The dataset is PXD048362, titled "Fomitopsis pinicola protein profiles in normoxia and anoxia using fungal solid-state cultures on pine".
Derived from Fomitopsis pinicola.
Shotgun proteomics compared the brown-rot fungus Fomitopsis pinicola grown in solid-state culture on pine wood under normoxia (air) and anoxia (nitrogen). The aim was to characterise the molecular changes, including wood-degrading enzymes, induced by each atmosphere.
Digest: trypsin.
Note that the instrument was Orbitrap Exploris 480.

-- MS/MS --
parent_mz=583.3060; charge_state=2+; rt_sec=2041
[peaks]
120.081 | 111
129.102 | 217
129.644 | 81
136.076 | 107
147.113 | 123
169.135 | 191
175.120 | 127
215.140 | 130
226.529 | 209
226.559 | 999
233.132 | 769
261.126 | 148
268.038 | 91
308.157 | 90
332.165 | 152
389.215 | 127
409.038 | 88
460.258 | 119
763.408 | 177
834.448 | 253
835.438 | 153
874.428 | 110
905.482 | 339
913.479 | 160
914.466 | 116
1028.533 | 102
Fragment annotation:
147.113,y1 +K
389.215,y4 +NGA
460.258,y5 +A
763.408,y8 +GFV
834.448,y9 +A
905.482,y10 +A
261.126,b2 +M[+15.9949]I
332.165,b3 +A
129.102,y1-18
874.428,b9-17
233.132,a2
120.081,imm F
Putative peptide: M[+15.9949]IAAGFVANGAK
Reliability: secure, 99%
PTMs: oxidation on M1 | Calculated mass: 1164.5961 Da | Precursor mass error: +1.1 ppm | Cleavages seen: 6 of 11 | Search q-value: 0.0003 | Source protein: NAD-binding protein (FOMPIDRAFT_162356, S8DWL2) | Residues: 29-40 | Neutral mass: 1164.597 Da | Residues the ladder does not order: M1-I2, G5-V7, N9-A11